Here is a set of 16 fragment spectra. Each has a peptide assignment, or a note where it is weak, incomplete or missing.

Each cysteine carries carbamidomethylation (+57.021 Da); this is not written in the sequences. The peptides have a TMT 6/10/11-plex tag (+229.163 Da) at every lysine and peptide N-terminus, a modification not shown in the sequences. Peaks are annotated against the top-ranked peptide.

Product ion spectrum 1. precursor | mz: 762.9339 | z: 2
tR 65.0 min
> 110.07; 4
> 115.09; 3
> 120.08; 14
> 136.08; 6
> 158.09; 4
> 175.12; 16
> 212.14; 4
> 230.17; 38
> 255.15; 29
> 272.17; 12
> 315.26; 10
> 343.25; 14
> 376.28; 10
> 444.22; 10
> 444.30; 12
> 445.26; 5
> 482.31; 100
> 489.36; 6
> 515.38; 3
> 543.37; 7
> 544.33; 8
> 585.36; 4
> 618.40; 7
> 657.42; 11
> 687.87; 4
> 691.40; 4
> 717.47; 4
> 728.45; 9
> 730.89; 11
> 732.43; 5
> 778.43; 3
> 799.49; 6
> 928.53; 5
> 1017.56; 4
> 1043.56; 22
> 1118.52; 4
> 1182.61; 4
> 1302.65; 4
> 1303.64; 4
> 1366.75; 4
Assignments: 158.09 [y1-NH3], 175.12 [y1], 230.17 [tag ion], 255.15 [y2-NH3], 272.17 [y2], 315.26 [a1], 343.25 [b1], 444.30 [b2], 482.31 [y4], 515.38 [a3], 543.37 [b3], 657.42 [b4], 728.45 [b5], 799.49 [b6], 928.53 [b7], 1043.56 [b8], 1182.61 [y11]
Candidate peptides:
* LTVNAAEDPLPR, probability 0.99

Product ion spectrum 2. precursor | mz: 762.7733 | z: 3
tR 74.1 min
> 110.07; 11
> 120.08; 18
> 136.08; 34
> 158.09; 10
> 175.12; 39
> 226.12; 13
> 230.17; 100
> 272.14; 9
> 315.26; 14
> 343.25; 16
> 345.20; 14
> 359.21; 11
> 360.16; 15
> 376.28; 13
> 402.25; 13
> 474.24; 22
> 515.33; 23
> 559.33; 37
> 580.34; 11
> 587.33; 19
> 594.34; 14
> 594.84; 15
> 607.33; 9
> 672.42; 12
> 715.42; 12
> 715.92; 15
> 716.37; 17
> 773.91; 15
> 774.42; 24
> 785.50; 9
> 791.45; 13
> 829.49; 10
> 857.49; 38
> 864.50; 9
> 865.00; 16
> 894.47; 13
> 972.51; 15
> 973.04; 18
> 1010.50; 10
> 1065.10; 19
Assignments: 158.09 [y1-NH3], 175.12 [y1], 230.17 [tag ion], 315.26 [a1], 343.25 [b1], 402.25 [y3], 559.33 [b3], 672.42 [b4], 715.42 [b9²⁺], 715.92 [b9²⁺ iso1], 785.50 [b5], 857.49 [y8], 864.50 [y14²⁺], 865.00 [y14²⁺ iso1], 972.51 [y9]
Candidate peptides:
* ITDIIGKDDGLGVENLR, probability 0.99

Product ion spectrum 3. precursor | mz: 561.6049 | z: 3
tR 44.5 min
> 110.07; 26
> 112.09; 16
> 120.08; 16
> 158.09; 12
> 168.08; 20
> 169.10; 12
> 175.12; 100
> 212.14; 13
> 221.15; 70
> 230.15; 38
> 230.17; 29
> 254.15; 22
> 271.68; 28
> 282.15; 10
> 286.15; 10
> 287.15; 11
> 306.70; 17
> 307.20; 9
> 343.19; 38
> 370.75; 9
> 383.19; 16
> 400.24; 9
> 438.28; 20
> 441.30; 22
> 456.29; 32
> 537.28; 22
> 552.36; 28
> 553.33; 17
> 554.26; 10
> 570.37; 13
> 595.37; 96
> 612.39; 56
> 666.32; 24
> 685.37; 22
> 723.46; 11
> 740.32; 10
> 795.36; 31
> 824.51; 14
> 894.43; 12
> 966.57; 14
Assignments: 110.07 [imm(H)], 112.09 [imm(R-NH3)], 158.09 [y1-NH3], 175.12 [y1], 230.17 [tag ion], 400.24 [b2-CH4SO], 554.26 [y4], 740.32 [y6]
Candidate peptides:
* SM[+15.9949]HTQLADESYR, probability 0.90

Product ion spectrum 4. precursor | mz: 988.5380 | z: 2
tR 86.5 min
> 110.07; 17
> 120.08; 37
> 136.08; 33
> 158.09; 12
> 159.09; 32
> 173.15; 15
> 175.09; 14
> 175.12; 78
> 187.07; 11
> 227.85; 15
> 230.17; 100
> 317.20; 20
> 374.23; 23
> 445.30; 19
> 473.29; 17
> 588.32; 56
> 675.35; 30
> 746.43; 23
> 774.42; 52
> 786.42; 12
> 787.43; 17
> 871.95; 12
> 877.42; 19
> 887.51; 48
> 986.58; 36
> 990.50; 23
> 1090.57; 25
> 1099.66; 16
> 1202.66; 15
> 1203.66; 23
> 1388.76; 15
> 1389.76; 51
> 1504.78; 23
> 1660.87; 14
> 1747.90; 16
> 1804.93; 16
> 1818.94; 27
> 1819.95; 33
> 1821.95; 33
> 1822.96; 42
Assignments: 158.09 [y1-NH3], 159.09 [imm(W)], 175.12 [y1], 230.17 [tag ion], 317.20 [b1], 374.23 [b2], 445.30 [a3], 473.29 [b3], 588.32 [b4], 675.35 [b5], 746.43 [a6], 774.42 [b6], 877.42 [y7], 887.51 [b7], 986.58 [b8], 990.50 [y8], 1099.66 [b9], 1202.66 [y10], 1203.66 [y10 iso1], 1388.76 [y12]
Candidate peptides:
* SGVDSVIVLWTANTER, probability 0.99

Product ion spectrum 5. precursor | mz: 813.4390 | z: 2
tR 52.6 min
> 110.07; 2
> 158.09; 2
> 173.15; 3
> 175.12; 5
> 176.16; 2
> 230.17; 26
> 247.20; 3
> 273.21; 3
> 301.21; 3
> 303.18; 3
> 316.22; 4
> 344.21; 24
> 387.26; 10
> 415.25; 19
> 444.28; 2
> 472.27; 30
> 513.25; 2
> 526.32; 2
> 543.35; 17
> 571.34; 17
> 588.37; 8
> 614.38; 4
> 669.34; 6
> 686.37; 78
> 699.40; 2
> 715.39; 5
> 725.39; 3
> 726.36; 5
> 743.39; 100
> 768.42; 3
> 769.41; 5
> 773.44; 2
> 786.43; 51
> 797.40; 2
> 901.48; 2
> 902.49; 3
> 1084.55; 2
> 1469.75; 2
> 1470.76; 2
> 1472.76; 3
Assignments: 158.09 [y1-NH3], 175.12 [y1], 230.17 [tag ion], 273.21 [a1], 301.21 [b1], 303.18 [y2], 725.39 [y6], 901.48 [b7]
Candidate peptides:
* ALESAAEPVPEQR, probability 0.90

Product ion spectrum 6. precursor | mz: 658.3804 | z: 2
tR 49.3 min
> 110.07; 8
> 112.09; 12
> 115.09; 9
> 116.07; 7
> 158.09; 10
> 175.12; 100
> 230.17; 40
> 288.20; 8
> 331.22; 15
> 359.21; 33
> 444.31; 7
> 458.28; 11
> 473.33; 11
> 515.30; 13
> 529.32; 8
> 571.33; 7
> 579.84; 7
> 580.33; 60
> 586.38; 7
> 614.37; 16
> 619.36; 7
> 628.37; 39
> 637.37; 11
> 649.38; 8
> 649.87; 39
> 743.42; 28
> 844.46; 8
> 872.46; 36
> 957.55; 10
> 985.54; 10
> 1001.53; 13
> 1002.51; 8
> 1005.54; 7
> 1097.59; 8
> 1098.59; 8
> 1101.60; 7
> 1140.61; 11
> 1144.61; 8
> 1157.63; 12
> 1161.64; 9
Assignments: 112.09 [imm(R-NH3)], 158.09 [y1-NH3], 175.12 [y1], 230.17 [tag ion], 331.22 [y2], 359.21 [b1], 444.31 [y3], 458.28 [b2], 515.30 [b3], 571.33 [b8²⁺], 586.38 [a4], 614.37 [b4], 649.38 [precursor-H2O²⁺], 649.87 [precursor-NH3²⁺], 743.42 [b5], 844.46 [a6], 872.46 [b6], 957.55 [y8], 985.54 [b7]
Candidate peptides:
* EVGVEEIRR, probability 0.99

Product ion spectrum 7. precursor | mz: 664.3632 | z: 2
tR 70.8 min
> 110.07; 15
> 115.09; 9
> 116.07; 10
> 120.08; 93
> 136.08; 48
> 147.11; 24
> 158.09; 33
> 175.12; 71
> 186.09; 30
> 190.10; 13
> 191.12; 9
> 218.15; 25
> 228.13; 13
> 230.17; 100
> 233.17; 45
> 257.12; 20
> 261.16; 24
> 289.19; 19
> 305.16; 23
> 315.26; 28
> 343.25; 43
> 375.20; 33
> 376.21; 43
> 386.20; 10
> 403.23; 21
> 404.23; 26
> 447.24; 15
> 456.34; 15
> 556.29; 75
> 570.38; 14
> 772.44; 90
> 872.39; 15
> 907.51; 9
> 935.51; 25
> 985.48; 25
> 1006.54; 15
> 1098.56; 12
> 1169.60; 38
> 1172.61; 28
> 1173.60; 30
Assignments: 120.08 [imm(F)], 136.08 [imm(Y)], 158.09 [y1-NH3], 175.12 [y1], 228.13 [int LN], 230.17 [tag ion], 305.16 [y2-NH3], 315.26 [a1], 343.25 [b1], 456.34 [b2], 556.29 [y4], 570.38 [b3], 772.44 [b5], 872.39 [y7], 907.51 [a6], 935.51 [b6], 985.48 [y8], 1006.54 [b7]
Candidate peptides:
* LLNSDYAFR, probability 0.99

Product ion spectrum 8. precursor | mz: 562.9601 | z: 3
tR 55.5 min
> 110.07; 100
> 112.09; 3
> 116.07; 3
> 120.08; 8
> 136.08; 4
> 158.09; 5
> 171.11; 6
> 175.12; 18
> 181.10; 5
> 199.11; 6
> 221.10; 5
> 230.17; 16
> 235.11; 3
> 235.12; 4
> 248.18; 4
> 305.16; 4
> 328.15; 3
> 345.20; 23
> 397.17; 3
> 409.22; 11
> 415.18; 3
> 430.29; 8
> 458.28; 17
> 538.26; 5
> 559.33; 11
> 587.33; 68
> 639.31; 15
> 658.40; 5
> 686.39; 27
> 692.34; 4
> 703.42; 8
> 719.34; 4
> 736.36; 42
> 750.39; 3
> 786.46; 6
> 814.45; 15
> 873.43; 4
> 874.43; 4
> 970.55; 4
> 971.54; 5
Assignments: 110.07 [imm(H)], 112.09 [imm(R-NH3)], 120.08 [imm(F)], 158.09 [y1-NH3], 171.11 [int PT-CO], 175.12 [y1], 181.10 [int PT-H2O], 199.11 [int PT], 230.17 [tag ion], 235.11 [int SF], 235.12 [int HP], 305.16 [y2-NH3], 328.15 [int PTE], 345.20 [b1], 409.22 [y3], 415.18 [int PTES], 430.29 [a2], 458.28 [b2], 538.26 [y4], 559.33 [a3], 587.33 [b3], 639.31 [y5], 658.40 [a4], 686.39 [b4], 719.34 [y6-NH3], 736.36 [y6], 786.46 [a5], 814.45 [b5], 873.43 [y7], 874.43 [y7 iso1]
Candidate peptides:
* DLEVQHPTESFR, probability 0.99

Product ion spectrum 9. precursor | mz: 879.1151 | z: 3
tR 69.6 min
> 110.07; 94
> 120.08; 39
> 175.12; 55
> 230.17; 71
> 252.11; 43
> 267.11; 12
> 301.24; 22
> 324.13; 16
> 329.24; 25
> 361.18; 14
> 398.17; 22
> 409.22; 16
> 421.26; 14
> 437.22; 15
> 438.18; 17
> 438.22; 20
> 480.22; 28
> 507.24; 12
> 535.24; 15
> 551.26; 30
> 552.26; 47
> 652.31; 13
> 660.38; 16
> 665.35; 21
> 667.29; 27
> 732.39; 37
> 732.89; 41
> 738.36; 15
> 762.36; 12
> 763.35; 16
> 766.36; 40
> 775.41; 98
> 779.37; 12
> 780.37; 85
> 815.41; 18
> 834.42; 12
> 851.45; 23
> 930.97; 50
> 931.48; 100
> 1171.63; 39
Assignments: 120.08 [imm(F)], 175.12 [y1], 230.17 [tag ion], 301.24 [a1], 329.24 [b1], 398.17 [int DPAN], 421.26 [y3], 660.38 [b4], 732.39 [y12²⁺], 732.89 [y12²⁺ iso1], 775.41 [b5], 930.97 [y16²⁺], 931.48 [y16²⁺ iso1], 1171.63 [y10-NH3]
Candidate peptides:
* VTTEDPANDFQPNTGRLEVFR, probability 0.90

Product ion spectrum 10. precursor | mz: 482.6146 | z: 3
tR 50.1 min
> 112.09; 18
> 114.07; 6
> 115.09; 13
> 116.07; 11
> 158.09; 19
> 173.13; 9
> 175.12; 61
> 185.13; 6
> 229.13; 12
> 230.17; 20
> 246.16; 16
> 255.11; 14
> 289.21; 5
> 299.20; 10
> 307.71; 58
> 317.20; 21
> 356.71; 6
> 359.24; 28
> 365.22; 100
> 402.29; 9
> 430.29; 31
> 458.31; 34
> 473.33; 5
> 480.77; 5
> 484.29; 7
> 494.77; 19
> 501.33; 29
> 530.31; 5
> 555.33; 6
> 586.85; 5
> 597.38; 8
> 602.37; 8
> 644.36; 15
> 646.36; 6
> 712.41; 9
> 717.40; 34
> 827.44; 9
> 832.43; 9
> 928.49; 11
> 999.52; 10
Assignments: 112.09 [imm(R-NH3)], 158.09 [y1-NH3], 175.12 [y1], 185.13 [int LA], 229.13 [y2-NH3], 230.17 [tag ion], 246.16 [y2], 289.21 [a1], 299.20 [y5-NH3²⁺], 307.71 [y5²⁺], 317.20 [b1], 356.71 [y6-NH3²⁺], 359.24 [y3], 365.22 [y6²⁺], 402.29 [a2], 430.29 [b2], 458.31 [y4], 473.33 [a3], 484.29 [int DRVI], 494.77 [b7²⁺], 501.33 [b3], 597.38 [y5-NH3], 602.37 [b4], 712.41 [y6-NH3], 717.40 [b5], 827.44 [y7-NH3], 832.43 [b6], 928.49 [y8-NH3], 999.52 [y9-NH3]
Candidate peptides:
* SLATDDRVIAR, probability 0.99

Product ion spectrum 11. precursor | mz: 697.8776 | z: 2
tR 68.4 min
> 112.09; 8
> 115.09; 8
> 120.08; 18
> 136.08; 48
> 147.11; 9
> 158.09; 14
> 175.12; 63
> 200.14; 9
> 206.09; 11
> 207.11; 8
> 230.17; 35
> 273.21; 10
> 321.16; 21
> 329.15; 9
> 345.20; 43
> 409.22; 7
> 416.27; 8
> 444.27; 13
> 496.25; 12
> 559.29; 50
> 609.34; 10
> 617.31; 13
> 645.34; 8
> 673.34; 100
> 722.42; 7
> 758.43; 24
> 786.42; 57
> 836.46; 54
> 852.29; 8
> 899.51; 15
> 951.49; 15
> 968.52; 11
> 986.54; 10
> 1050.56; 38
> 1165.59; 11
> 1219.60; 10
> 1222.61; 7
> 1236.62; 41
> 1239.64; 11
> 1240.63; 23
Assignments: 112.09 [imm(R-NH3)], 136.08 [imm(Y)], 158.09 [y1-NH3], 175.12 [y1], 230.17 [tag ion], 321.16 [y2-NH3], 329.15 [int VDN], 345.20 [b1], 409.22 [y3], 416.27 [a2], 444.27 [b2], 496.25 [y4], 559.29 [b3], 609.34 [y5], 645.34 [a4], 673.34 [b4], 722.42 [y6], 758.43 [a5], 786.42 [b5], 836.46 [y7], 899.51 [b6], 951.49 [y8], 968.52 [b7-H2O], 986.54 [b7], 1050.56 [y9]
Candidate peptides:
* DVDNIISAYR, probability 0.99

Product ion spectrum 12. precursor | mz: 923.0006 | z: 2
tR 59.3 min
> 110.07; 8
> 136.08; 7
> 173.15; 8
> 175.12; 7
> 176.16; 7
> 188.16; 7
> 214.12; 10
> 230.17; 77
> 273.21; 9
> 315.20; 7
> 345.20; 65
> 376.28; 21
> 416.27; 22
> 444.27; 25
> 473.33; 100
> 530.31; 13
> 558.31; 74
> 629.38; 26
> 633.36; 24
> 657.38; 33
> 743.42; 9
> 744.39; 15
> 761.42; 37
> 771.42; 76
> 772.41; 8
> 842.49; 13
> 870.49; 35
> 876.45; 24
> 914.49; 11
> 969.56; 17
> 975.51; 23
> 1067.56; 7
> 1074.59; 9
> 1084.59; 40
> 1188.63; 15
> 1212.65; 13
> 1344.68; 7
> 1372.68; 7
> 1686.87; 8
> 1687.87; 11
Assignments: 214.12 [int VN], 230.17 [tag ion], 345.20 [b1], 376.28 [y1], 416.27 [a2], 444.27 [b2], 473.33 [y2], 530.31 [a3], 558.31 [b3], 629.38 [a4], 633.36 [y3], 657.38 [b4], 743.42 [a5], 744.39 [y4-NH3], 761.42 [y4], 771.42 [b5], 842.49 [a6], 870.49 [b6], 876.45 [y5], 914.49 [precursor-NH3²⁺], 969.56 [b7], 975.51 [y6], 1067.56 [b8-NH3], 1074.59 [y7], 1084.59 [b8], 1188.63 [y8], 1212.65 [b9], 1344.68 [a10], 1372.68 [b10]
Candidate peptides:
* DVNVNVVDQCPK, probability 0.99

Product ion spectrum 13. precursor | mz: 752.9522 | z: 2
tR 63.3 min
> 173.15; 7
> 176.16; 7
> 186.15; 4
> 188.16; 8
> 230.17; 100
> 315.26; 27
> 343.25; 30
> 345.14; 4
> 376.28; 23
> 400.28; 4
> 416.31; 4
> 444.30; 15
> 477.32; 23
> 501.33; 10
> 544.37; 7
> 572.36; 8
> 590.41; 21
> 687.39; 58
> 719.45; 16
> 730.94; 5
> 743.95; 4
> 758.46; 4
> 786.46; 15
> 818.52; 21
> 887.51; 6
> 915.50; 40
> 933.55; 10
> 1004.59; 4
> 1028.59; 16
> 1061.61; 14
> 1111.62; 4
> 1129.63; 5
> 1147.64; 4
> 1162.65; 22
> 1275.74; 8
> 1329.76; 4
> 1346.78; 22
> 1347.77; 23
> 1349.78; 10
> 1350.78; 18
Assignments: 230.17 [tag ion], 315.26 [a1], 343.25 [b1], 345.14 [int TGAD], 376.28 [y1], 416.31 [a2], 444.30 [b2], 477.32 [y2], 501.33 [b3], 544.37 [a4], 572.36 [b4], 590.41 [y3], 687.39 [b5], 719.45 [y4], 743.95 [precursor-H2O²⁺], 758.46 [a6], 786.46 [b6], 818.52 [y5], 887.51 [a7], 915.50 [b7], 933.55 [y6], 1004.59 [y7], 1028.59 [b8], 1061.61 [y8], 1111.62 [b9-H2O], 1129.63 [b9], 1162.65 [y9]
Candidate peptides:
* LTGADVELTK, probability 0.99

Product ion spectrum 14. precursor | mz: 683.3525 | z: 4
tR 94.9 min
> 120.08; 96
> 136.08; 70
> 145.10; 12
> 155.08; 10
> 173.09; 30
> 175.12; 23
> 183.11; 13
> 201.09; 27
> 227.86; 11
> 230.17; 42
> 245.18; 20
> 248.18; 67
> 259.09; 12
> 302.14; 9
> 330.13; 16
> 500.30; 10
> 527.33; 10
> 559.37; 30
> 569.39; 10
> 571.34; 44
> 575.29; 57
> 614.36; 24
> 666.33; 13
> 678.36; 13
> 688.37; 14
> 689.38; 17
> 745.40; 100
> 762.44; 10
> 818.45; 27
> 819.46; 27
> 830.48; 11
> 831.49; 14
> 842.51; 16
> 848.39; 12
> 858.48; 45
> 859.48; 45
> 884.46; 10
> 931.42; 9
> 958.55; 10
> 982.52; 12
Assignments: 120.08 [imm(F)], 136.08 [imm(Y)], 175.12 [y1], 230.17 [tag ion], 302.14 [int TAE], 330.13 [int AEE], 527.33 [y5-CH4SO], 575.29 [b3], 614.36 [y6-CH4SO], 678.36 [y6], 688.37 [b4], 745.40 [b5], 818.45 [y8-CH4SO], 819.46 [y8-CH4SO iso1], 830.48 [a6], 858.48 [b6], 859.48 [b6 iso1]
Candidate peptides:
* TEDIGIVTAEEALNYGFSGVM[+15.9949]LR, probability 0.90

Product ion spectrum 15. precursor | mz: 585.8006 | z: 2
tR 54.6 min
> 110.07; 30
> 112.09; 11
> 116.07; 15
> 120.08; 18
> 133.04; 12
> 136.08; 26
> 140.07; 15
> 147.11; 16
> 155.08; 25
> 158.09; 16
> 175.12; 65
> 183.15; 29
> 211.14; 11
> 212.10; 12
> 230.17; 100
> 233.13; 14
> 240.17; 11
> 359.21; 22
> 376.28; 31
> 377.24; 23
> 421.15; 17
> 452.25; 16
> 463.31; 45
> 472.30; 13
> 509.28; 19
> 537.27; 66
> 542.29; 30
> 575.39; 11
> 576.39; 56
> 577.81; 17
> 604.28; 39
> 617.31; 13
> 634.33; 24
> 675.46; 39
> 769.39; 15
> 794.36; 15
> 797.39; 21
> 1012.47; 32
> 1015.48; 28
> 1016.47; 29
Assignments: 112.09 [imm(R-NH3)], 120.08 [imm(F)], 133.04 [imm(C(cam))], 136.08 [imm(Y)], 158.09 [y1-NH3], 175.12 [y1], 230.17 [tag ion], 377.24 [b1], 421.15 [int CPY], 509.28 [a2], 537.27 [b2], 617.31 [y5-NH3], 634.33 [b3], 769.39 [a4], 794.36 [y6], 797.39 [b4]
Candidate peptides:
* FCPYAQR, probability 0.75
* FCPSGFAR, probability 0.20
Different peptides fit this precursor.

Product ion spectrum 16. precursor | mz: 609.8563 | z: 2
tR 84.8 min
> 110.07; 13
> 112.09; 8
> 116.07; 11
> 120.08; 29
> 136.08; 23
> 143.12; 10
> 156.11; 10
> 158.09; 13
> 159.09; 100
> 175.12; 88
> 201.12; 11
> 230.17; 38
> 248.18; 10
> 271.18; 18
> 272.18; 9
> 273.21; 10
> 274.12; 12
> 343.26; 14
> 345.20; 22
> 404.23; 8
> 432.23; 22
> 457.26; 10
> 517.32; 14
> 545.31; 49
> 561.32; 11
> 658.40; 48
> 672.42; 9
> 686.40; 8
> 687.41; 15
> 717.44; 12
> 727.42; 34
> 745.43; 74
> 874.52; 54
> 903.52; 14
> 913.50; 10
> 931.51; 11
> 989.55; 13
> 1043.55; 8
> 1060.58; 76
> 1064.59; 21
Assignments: 112.09 [imm(R-NH3)], 158.09 [y1-NH3], 159.09 [imm(W)], 175.12 [y1], 201.12 [int SL], 230.17 [tag ion], 271.18 [y2-NH3], 274.12 [int SW], 345.20 [b1], 404.23 [a2], 432.23 [b2], 457.26 [y3-NH3], 517.32 [a3], 545.31 [b3], 561.32 [y4], 658.40 [b4], 717.44 [a5], 727.42 [b5-H2O], 745.43 [b5], 874.52 [y7], 903.52 [a6], 913.50 [b6-H2O], 931.51 [b6]
Candidate peptides:
* DSLLSWIR, probability 0.99

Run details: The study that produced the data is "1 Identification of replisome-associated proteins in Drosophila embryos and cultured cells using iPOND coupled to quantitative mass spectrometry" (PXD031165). Sample organism: Drosophila melanogaster. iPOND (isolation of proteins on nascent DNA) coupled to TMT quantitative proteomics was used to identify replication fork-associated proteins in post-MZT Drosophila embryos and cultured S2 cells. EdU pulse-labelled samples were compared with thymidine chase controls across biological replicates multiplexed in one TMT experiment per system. Conditions of this sample: extract: iPOND streptavidin pull-down of EdU-labelled nascent chromatin; multiplexed conditions: EdU pulse and thymidine chase replicates. Enzyme used for proteolysis: trypsin. The method of fragmentation was HCD.